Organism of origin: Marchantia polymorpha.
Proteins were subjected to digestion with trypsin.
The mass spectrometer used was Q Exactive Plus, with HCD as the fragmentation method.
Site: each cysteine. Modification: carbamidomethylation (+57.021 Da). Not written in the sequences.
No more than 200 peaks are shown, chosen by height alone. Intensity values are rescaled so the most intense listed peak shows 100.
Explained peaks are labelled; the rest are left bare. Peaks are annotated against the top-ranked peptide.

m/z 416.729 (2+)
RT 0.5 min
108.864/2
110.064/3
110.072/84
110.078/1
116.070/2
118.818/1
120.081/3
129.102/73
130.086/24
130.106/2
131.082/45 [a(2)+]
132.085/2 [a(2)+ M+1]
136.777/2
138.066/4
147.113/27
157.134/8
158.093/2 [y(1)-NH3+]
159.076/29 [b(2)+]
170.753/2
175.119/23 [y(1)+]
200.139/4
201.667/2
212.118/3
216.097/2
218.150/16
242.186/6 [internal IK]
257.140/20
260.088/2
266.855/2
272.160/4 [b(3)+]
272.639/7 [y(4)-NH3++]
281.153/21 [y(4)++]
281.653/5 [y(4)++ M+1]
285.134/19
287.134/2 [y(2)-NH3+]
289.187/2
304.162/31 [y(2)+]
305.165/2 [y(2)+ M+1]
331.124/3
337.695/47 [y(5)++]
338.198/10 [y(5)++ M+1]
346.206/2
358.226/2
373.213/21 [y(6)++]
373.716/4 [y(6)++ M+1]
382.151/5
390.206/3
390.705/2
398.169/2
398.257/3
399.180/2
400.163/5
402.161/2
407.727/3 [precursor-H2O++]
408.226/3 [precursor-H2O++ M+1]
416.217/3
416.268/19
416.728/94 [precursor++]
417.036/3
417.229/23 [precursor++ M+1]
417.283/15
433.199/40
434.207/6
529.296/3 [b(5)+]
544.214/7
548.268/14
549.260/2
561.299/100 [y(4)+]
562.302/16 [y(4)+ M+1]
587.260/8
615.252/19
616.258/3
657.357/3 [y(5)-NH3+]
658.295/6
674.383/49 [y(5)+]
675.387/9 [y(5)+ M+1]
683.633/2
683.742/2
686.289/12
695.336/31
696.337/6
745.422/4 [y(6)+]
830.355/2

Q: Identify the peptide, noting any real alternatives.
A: SAIKEER
Estimated confidence: secure, 99%
Alternative assignments: none close
Likely also present: HFDSGAAK/2 at m/z 416.70, with 147.113 y(1)+, 218.150 y(2)+, 285.134 b(2)+, 289.187 y(3)+, 346.206 y(4)+, 400.163 b(3)+, 544.214 b(5)+, 548.268 y(6)+, 615.252 b(6)+, 686.289 b(7)+, 695.336 y(7)+